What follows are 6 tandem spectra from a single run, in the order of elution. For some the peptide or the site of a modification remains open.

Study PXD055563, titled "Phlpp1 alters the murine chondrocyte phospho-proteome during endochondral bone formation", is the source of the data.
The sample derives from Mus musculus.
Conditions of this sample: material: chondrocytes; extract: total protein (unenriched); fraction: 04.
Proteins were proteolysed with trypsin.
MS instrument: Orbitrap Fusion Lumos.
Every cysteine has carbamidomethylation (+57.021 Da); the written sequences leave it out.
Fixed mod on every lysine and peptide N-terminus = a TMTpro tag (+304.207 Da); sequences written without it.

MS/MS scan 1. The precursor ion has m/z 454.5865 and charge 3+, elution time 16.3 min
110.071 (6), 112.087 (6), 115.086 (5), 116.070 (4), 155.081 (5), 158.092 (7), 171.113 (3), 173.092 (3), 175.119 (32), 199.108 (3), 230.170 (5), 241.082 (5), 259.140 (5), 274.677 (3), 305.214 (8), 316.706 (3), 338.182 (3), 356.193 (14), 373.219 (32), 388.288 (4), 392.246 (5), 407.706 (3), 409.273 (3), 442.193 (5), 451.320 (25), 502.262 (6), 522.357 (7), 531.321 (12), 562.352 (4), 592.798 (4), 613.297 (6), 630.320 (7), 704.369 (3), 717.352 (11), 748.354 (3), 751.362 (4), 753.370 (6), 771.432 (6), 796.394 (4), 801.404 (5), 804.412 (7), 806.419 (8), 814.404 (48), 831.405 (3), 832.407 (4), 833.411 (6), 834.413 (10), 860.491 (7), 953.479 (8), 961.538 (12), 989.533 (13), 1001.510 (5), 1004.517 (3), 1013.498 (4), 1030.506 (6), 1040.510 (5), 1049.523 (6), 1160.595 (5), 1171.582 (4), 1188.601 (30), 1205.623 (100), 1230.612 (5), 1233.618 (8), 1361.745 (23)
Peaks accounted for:
y1 +R 175.119
y3 +PT 373.219
y4 +E 502.262
y5 +Q 630.320
y6 +S 717.352
y7 +P 814.404
y7^2+ 407.706
b1 +S 392.246
b2^2+ +R 274.677
b5 +PSQ 860.491
b6 +E 989.533
y1-NH3 158.092
y2-NH3 259.140
y3-NH3 356.193
y5-NH3 613.297
y7-H2O 796.394
y8-NH3 953.479
b2-NH3 531.321
a6 961.538
p 1361.745
int(PSQE) 442.193
Imm-R-NH3 112.087
tag ion 305.214
Proposed sequence: SRPSQEPTR
Estimated probability: 0.99
Bonds covered: 7 of 8; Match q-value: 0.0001; Neutral mass: 1360.738 Da

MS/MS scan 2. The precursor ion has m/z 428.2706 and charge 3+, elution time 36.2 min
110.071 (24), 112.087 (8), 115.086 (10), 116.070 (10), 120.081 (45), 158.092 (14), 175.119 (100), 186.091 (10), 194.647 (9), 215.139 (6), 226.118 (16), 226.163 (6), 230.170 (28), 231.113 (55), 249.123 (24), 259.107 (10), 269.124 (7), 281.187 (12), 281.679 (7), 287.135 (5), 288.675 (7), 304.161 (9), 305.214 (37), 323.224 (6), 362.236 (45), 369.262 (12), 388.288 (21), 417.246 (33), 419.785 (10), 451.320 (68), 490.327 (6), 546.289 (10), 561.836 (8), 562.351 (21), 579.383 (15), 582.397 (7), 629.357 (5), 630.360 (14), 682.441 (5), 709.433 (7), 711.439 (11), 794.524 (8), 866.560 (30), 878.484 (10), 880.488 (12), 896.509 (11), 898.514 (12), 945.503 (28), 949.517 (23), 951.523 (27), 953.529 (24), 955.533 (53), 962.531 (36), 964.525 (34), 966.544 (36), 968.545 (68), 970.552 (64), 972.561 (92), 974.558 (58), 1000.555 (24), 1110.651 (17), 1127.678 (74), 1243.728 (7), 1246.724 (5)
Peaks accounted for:
y1 +K 451.320
y1^2+ 226.163
b1 +G 362.236
b3 +TV 562.351
tag ion 305.214
Proposed sequence: GTVGNVK
Estimated probability: 0.55
Next best: none of these (confidence 0.45)
Neutral mass: 1281.790 Da

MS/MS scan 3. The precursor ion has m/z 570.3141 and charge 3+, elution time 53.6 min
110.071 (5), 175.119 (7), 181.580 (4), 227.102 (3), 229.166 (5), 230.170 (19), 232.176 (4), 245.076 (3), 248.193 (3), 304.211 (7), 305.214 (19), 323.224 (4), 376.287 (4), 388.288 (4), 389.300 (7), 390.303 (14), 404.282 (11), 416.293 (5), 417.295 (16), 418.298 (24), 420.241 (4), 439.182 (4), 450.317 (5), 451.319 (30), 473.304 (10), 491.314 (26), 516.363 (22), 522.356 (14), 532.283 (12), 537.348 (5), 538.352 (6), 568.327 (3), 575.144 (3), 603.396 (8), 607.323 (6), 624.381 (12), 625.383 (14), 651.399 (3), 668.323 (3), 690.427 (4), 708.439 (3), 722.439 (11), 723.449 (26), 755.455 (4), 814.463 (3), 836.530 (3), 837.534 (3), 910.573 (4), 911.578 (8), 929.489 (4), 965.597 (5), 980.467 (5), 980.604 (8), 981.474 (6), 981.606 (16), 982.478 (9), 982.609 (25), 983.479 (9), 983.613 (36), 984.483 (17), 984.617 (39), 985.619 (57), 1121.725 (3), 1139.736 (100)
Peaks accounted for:
y1 +K 451.319
y2 +A 522.356
y3 +E 651.399
b1 +V 404.282
b2 +S 491.314
b5 +PPE 814.463
b6 +D 929.489
b2-H2O 473.304
a1 376.287
tag ion 305.214
Proposed sequence: VSPPEDEEAK
Estimated probability: 0.90
Bonds covered: 7 of 9; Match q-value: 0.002; Neutral mass: 1707.920 Da

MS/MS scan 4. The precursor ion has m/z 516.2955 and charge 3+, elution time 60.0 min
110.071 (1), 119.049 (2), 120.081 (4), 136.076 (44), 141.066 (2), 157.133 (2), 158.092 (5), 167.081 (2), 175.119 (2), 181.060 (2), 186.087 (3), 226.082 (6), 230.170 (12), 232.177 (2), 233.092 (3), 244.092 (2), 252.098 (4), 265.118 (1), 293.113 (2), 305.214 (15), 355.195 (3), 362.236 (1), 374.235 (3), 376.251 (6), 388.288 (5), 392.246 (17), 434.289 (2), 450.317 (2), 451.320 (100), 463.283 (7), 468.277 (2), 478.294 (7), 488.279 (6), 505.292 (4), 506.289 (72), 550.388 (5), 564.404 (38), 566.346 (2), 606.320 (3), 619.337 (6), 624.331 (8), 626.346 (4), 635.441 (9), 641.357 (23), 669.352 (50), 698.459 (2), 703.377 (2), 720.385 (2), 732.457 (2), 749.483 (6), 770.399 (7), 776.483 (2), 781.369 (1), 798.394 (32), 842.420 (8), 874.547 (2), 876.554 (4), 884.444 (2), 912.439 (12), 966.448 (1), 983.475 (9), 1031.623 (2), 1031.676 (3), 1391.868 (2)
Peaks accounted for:
y1 +K 451.320
y2 +L 564.404
y3 +A 635.441
y4 +N 749.483
b1 +S 392.246
b2 +N 506.289
b3 +Y 669.352
b4 +E 798.394
b5 +N 912.439
b6 +A 983.475
y1-NH3 434.289
y4-NH3 732.457
b2-H2O 488.279
b4-NH3 781.369
b6-NH3 966.448
a2 478.294
a3 641.357
a4 770.399
a5 884.444
int(NA-CO) 158.092
int(NA) 186.087
int(EN-H2O) 226.082
int(EN) 244.092
int(YE-CO) 265.118
int(YE) 293.113
Imm-Y 136.076
tag ion 305.214
Proposed sequence: SNYENALK
Estimated probability: 0.99
Bonds covered: 7 of 7; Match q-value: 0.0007; Neutral mass: 1545.865 Da

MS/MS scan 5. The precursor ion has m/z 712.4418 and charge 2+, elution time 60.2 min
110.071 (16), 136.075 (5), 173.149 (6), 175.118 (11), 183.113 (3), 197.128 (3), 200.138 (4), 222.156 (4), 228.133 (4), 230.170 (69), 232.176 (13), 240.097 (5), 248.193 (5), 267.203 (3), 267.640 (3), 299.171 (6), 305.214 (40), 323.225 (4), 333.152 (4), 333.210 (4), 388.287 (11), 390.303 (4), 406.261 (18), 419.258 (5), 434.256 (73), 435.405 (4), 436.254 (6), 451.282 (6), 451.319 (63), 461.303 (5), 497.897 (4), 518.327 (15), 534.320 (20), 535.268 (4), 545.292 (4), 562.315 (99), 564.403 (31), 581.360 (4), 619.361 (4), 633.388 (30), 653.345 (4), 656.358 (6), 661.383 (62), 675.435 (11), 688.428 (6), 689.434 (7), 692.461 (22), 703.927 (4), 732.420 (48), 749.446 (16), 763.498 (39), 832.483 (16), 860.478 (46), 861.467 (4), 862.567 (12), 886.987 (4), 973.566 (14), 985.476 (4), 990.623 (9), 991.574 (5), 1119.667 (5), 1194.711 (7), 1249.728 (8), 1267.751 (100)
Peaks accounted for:
y1 +K 451.319
y2 +L 564.403
y3 +Q 692.461
y4 +A 763.498
y5 +V 862.567
y6 +Q 990.623
b1 +E 434.256
b2 +Q 562.315
b3 +V 661.383
b4 +A 732.420
b5 +Q 860.478
b6 +L 973.566
y3-NH3 675.435
b2-NH3 545.292
a1 406.261
a2 534.320
a3 633.388
a5 832.483
p-NH3^2+ 703.927
int(QV-CO) 200.138
int(QV) 228.133
int(QVA) 299.171
tag ion 305.214
Proposed sequence: EQVAQLK
Estimated probability: 0.99
Bonds covered: 6 of 6; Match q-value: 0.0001; Neutral mass: 1422.869 Da

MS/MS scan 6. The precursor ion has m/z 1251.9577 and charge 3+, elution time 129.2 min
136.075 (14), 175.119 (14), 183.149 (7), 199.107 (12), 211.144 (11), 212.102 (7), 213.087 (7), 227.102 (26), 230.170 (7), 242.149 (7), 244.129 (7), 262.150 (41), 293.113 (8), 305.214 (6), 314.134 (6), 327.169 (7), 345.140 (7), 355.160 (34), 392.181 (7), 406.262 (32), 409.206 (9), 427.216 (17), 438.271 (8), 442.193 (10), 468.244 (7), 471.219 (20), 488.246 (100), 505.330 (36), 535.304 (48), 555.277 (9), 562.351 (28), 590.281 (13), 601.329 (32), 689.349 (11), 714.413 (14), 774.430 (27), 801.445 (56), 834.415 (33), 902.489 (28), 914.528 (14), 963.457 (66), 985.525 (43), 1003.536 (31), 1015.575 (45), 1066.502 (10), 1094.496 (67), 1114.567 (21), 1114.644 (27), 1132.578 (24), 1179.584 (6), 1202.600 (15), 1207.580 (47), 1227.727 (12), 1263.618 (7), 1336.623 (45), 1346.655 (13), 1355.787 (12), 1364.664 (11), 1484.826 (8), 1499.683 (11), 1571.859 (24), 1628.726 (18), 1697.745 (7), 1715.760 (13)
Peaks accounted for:
y1 +R 175.119
y2 +S 262.150
y4 +PE 488.246
y5 +L 601.329
y6 +L 714.413
y7 +S 801.445
y8 +L 914.528
y9 +T 1015.575
y10 +V 1114.644
y11 +L 1227.727
y12 +Q 1355.787
y13 +E 1484.826
y14 +S 1571.859
b1 +T 406.262
b2 +E 535.304
b5 +PSD 834.415
b6 +E 963.457
b7 +M 1094.496
b8 +I 1207.580
b9 +E 1336.623
b10 +Y 1499.683
b11 +E 1628.726
b12 +S 1715.760
y4-NH3 471.219
b12-H2O 1697.745
a7 1066.502
a8 1179.584
int(LP-CO) 183.149
int(EP-CO) 199.107
int(LP) 211.144
int(EP) 227.102
int(QL) 242.149
int(EY) 293.113
int(EPS) 314.134
int(SEQ) 345.140
int(PEQ) 355.160
int(LPES) 427.216
int(SPEQ) 442.193
int(PEQL) 468.244
int(PEQLS) 555.277
Imm-Y 136.075
tag ion 305.214
Proposed sequence: TEPSDEMIEYESPEQLSEQLVTLSLLPESR
Estimated probability: 0.99
Bonds covered: 23 of 29; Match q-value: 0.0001; Neutral mass: 3752.851 Da